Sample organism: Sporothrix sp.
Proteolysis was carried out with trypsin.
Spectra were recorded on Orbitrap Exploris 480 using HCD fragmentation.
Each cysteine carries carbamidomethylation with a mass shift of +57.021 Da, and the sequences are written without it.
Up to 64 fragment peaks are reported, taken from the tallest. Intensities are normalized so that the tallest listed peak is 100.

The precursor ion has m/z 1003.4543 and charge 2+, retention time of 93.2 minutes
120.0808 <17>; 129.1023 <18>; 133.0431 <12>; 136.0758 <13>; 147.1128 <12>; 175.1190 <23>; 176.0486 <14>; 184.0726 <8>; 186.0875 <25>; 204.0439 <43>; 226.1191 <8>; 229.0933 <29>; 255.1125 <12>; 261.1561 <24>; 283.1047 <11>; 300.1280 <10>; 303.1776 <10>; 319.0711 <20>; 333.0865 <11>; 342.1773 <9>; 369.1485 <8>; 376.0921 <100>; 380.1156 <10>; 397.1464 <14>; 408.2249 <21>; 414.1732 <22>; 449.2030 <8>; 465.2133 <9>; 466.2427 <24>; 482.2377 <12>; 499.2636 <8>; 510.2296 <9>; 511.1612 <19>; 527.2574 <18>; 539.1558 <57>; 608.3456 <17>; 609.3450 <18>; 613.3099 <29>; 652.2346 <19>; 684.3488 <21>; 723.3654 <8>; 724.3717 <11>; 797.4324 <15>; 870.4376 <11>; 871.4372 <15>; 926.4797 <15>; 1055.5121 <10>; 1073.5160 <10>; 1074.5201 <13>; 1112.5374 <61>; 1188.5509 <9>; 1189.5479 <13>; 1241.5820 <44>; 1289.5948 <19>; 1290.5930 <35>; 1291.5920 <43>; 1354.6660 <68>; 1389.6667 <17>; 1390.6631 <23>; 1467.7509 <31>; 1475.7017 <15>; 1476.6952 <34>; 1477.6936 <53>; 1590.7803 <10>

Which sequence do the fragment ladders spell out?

The precursor at m/z 1003.4543, charge 2+, has a neutral mass of 2004.894 Da.

The y series is read from the C-terminus and starts from water plus a proton (19.018):
y1 175.1190: +156.1012 = R
y2 303.1776: +128.0586 = Q
y3 466.2427: +163.0651 = Y
y4 613.3099: +147.0672 = F
y5 684.3488: +71.0389 = A
y6 797.4324: +113.0836 = L/I
y7 926.4797: +129.0473 = E
y8 1055.5121: +129.0324 = E
y9 1112.5374: +57.0253 = G
y10 1241.5820: +129.0446 = E
y11 1354.6660: +113.0840 = L/I
y12 1467.7509: +113.0849 = L/I
Gap between the last y ion and the whole peptide (MH+): 538.15 = an open gap

b ions, from the N-terminus, starting at a proton (1.007):
b1 204.0439: +203.0366 = C(+57.02) with the terminal +43.01
b2 319.0711: +115.0272 = D
b3 376.0921: +57.0210 = G
b4 539.1558: +163.0637 = Y
b5 652.2346: +113.0788 = L/I

The spectrum matches [Carbamyl]-CDGYILEGEELAFYQR, whose calculated mass is 2004.889 Da. The masses do not tell L from I, so that choice is not read from the ladders.

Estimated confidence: 90%
Interpreted peaks: b3 376.09; y11 1354.67; y9 1112.54; b4 539.16; y10 1241.58; b1 204.04; y12 1467.75; y4 613.31; y3 466.24; y1 175.12; y5 684.35; b2 319.07; b5 652.23; a4 511.16; F immonium 120.08; y7 926.48; y6 797.43; a1 176.05; Y immonium 136.08; C(cam) immonium 133.04; y2 303.18; y8 1055.51; internal DGYI 449.20